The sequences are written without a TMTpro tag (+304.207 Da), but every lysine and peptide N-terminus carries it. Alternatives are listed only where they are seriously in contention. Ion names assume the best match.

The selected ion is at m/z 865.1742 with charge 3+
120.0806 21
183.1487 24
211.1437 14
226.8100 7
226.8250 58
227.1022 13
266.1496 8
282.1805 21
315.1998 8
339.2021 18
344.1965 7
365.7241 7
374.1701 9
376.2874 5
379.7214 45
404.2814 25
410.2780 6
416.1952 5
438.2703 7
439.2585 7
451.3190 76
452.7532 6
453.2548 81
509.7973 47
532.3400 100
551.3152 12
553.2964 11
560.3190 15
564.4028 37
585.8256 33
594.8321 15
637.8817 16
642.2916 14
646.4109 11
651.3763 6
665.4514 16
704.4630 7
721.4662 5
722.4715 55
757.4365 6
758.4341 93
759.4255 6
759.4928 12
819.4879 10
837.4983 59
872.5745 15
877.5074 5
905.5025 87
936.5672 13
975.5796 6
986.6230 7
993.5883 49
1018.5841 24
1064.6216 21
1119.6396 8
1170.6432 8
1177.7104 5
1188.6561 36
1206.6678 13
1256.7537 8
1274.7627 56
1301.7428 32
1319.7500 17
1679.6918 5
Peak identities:
F immonium	120.0806
LP-CO internal	183.1487
LP internal	211.1437
PE internal	227.1022
PIA internal	282.1805
PIAG internal	339.2021
PEF internal	374.1701
a1	376.2874
b1	404.2814
PIAGV internal	438.2703
y1	451.3190
b2	532.3400
PIAGVD internal	553.2964
y2	564.4028
y10^2	637.8817
y3	665.4514
y4-H2O	704.4630
y4	722.4715
b4	758.4341
y5-H2O	819.4879
y5	837.4983
a5	877.5074
b5	905.5025
y6	936.5672
y7-H2O	975.5796
y7	993.5883
b6	1018.5841
y8	1064.6216
b7	1119.6396
y9	1177.7104
b8-H2O	1188.6561
b8	1206.6678
y10-H2O	1256.7537
y10	1274.7627
b9-H2O	1301.7428
b9	1319.7500
Proposed peptide: VQPEFLTSLPIAGVDGTLK - 99%
PTMs: only the fixed ones
Molecular formula: C107[13C]14H199N23[15N]4O34
Bond coverage: 17 of 18
Protein: D-Ala-D-Ala carboxypeptidase 3 (S13) family (dacB, Q6MIC0)
Protein's organism: Bdellovibrio bacteriovorus

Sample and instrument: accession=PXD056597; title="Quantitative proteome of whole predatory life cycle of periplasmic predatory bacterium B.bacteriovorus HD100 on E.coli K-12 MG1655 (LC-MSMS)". The sample was obtained from Bdellovibrio bacteriovorus HD100. Digestion protease: trypsin. Spectra were acquired on Orbitrap Fusion Lumos.